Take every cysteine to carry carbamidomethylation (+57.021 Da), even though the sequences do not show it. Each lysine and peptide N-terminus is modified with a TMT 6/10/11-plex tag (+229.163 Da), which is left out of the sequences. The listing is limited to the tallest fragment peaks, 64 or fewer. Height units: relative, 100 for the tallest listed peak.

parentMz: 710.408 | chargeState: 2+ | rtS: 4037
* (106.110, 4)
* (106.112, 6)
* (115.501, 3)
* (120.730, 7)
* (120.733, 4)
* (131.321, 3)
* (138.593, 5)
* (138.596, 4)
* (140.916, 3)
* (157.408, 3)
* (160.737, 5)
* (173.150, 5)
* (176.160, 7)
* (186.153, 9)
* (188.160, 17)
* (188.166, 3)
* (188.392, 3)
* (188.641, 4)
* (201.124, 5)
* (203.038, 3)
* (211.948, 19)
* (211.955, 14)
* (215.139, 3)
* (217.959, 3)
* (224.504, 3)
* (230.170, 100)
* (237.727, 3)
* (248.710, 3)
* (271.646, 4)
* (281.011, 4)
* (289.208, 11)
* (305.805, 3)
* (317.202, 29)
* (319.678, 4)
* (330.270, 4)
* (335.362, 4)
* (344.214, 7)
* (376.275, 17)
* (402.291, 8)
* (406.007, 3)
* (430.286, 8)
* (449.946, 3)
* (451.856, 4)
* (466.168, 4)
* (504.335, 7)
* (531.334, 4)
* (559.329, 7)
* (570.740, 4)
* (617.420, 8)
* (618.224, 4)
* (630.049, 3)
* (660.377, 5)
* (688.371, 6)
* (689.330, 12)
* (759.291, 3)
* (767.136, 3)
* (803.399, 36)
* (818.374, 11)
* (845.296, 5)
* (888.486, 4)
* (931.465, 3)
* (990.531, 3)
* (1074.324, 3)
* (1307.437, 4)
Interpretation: SIEEDIQK
ID confidence: 99%
Modifications: only the fixed ones | Elemental formula: C56[13C]8H108N12[15N]2O21 | Calculated monoisotopic mass: 1418.8023 Da | Matched intensity: 50% | Protein match: 26S proteasome regulatory subunit 7 (Rpt1, Q7KMQ0) | Order not shown by the fragments: none
Fragment annotation:
230.170  whole tag
289.208  a1
317.202  b1
376.275  y1
402.291  a2
430.286  b2
504.335  y2
531.334  a3
559.329  b3
617.420  y3
660.377  a4
688.371  b4
803.399  b5
990.531  y6

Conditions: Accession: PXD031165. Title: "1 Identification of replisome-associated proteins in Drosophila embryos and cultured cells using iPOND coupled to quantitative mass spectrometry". Taxon: Drosophila melanogaster. Sample details: material: whole embryos; time: 3-5 h after egg laying (post-MZT); extract: iPOND streptavidin pull-down of EdU-labelled nascent chromatin; multiplexed conditions: EdU pulse and thymidine chase replicates. The protein sample was treated with trypsin for digestion. Frag. method: HCD.